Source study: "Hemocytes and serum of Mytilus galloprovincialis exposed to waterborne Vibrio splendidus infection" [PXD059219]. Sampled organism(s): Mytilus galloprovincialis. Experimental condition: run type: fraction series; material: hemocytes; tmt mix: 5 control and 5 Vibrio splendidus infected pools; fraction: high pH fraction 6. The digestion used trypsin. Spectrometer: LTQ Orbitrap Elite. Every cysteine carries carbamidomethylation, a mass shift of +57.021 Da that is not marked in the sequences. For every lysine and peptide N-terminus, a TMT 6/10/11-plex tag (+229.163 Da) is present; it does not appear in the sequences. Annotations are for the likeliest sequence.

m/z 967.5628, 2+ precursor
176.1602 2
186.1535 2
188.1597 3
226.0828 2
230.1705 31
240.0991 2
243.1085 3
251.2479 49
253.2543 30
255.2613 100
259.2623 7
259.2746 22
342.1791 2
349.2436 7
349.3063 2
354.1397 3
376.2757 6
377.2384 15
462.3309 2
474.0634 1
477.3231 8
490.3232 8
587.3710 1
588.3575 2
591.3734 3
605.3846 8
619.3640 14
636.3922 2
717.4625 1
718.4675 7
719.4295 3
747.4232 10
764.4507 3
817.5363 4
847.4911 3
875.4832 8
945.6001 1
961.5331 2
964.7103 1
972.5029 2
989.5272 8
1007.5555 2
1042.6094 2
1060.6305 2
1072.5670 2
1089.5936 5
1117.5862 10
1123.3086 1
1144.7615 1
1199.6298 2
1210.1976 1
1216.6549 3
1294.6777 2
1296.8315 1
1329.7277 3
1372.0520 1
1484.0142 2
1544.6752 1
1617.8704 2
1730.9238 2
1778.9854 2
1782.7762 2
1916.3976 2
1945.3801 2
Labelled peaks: y1 at 376.2757; y2 at 477.3231; y3 at 605.3846; y4 at 718.4675; y5 at 817.5363; y6 at 945.6001; b1 at 377.2384; b2 at 490.3232; b3 at 619.3640; b4 at 747.4232; b5 at 875.4832; b6 at 989.5272; b7 at 1117.5862; b8 at 1216.6549; b9 at 1329.7277; y3-H2O at 587.3710; y3-NH3 at 588.3575; y7-NH3 at 1042.6094; b6-NH3 at 972.5029; b8-NH3 at 1199.6298; a1 at 349.2436; a2 at 462.3309; a3 at 591.3734; a4 at 719.4295; a5 at 847.4911; a6 at 961.5331; a7 at 1089.5936; int(NQV) at 342.1791; tag ion at 230.1705
Sequence: FLEQQNQVLQTK (99%)
Elemental formula: C81[13C]8H146N20[15N]2O25; Mass error: +3.7 ppm; Matched intensity: 40%; Backbone bonds with an ion: 11 of 11; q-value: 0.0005; Residues the ladder does not order: none